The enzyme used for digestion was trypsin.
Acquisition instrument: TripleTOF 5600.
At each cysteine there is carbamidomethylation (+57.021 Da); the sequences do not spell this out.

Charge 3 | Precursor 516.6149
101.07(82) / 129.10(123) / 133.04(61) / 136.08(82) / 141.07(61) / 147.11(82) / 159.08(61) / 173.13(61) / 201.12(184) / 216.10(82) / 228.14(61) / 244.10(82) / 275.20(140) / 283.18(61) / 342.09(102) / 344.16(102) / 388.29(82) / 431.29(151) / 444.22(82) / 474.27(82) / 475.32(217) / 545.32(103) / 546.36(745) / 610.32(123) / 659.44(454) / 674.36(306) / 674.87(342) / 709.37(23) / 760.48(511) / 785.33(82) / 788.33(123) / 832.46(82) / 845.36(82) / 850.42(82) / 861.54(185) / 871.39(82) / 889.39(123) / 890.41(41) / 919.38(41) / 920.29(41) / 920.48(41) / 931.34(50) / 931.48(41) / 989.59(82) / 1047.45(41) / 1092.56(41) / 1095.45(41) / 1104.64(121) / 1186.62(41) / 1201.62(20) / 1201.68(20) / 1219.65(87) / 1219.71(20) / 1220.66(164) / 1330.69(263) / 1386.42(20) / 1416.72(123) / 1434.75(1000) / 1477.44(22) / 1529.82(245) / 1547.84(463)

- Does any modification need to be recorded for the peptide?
  The answer is no.

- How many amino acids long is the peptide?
  Its length is 14 residues.

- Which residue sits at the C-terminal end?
  Lysine (K)

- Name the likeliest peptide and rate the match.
  LSQDDQTTIASLKK
Conf.: 99%
Could also be: nothing close

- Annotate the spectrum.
  147.11 y1 +K
275.20 y2 +K
388.29 y3 +L
475.32 y4 +S
546.36 y5 +A
659.44 y6 +I
760.48 y7 +T
861.54 y8 +T
989.59 y9 +Q
1104.64 y10 +D
1219.65 y11 +D
610.32 y11++
674.36 y12++ +Q
1434.75 y13 +S
201.12 b2 +LS
788.33 b7
889.39 b8 +T
129.10 y1-H2O
1201.62 y11-H2O
1330.69 y12-NH3
1416.72 y13-H2O
709.37 y13-NH3++
871.39 b8-H2O
141.07 int AS-H2O
159.08 int AS
216.10 int SQ
101.07 imm. Q

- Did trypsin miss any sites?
  Uncut after K13; total 1.